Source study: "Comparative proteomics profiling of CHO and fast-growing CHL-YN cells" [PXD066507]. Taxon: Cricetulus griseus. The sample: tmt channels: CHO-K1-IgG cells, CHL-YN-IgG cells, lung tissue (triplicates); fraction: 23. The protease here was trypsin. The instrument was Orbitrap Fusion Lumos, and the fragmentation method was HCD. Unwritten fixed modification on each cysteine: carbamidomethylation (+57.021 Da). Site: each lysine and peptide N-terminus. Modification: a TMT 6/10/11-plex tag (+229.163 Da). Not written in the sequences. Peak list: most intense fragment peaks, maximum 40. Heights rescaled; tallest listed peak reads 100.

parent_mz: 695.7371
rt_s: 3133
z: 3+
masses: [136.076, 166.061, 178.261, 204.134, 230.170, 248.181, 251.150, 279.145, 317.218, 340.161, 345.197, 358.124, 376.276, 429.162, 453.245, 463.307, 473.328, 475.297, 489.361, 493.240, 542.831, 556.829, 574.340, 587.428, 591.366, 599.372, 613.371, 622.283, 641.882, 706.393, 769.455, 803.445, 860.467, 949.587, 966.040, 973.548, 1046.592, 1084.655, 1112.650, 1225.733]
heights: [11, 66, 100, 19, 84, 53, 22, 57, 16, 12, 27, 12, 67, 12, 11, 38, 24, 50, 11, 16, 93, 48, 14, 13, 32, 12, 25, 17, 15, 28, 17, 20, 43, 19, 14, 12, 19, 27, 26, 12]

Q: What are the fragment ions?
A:
376.28 y1 +K
463.31 y2 +S
591.37 y3 +Q
706.39 y4 +D
803.45 y5 +P
860.47 y6 +G
973.55 y7 +L
587.43 b1 +K
949.59 b5
475.30 b5²⁺
1112.65 b6 +Y
556.83 b6²⁺
1225.73 b7 +L
613.37 b7²⁺
641.88 b8²⁺ +G
574.34 y3-NH3
1084.66 a6
136.08 imm(Y)
230.17 cleaved tag

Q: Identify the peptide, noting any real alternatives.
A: KAFSGYLGPDQSK
Assignment confidence: confident